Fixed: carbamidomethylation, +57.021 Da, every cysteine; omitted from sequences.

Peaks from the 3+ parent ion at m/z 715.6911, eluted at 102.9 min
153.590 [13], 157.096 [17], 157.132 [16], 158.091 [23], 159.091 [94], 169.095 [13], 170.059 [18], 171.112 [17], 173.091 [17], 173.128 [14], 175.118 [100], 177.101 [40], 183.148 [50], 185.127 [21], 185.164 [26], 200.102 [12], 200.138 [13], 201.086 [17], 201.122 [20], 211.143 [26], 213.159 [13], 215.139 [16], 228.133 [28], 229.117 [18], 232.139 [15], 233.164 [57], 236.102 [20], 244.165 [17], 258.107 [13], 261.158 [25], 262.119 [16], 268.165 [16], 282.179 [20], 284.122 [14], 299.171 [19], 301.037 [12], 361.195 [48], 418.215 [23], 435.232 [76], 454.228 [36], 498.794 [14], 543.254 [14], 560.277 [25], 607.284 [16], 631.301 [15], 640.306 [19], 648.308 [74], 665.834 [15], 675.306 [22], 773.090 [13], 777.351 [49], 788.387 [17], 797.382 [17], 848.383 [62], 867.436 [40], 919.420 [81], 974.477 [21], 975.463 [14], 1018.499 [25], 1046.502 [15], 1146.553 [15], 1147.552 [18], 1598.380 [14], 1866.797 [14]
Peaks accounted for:
ion	m/z
y(1)	175.12
y(2)	361.20
y(5)	648.31
y(6)	777.35
y(7)	848.38
y(8)	919.42
y(9)	1018.50
y(11)	1146.55
b(2)	261.16
y(1)-NH3	158.09
a(2)	233.16
int. VGA	228.13
int. AEG	258.11
int. PLA	282.18
int. GAVA	299.17
int. PLAGD	454.23
int. PLAGDW	640.31
imm(W)	159.09
y(11) isotope	1147.55
Peptide call: FLPLAGDWVGAVAAEGTEWR [probable, 90%]
Modified residues: none
Theoretical neutral mass: 2144.0691 Da
Matched intensity: 47%
Bond coverage: 9 of 19
From protein: Putative 4'-phosphopantetheinyl transferase HetI (NITMOv2_2460, A0A0K2GD50)
Observed mass: 2144.051 Da
Order taken from the database: F1-L2, P3-V9, G10-A11, G16-E18

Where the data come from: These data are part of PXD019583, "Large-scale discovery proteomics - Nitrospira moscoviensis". This sample is of Nitrospira moscoviensis origin. Sample conditions: run type: fraction series; strain: M-1; genome: NZ_CP011801.1; material: cells; medium: NOB mineral salts medium with nitrite; setting: membrane bioreactor, steady state; extract: soluble protein fraction, high pH reversed-phase fractionated; fraction: high pH fraction 6. The protein sample was treated with trypsin for digestion. Data were collected on Q Exactive.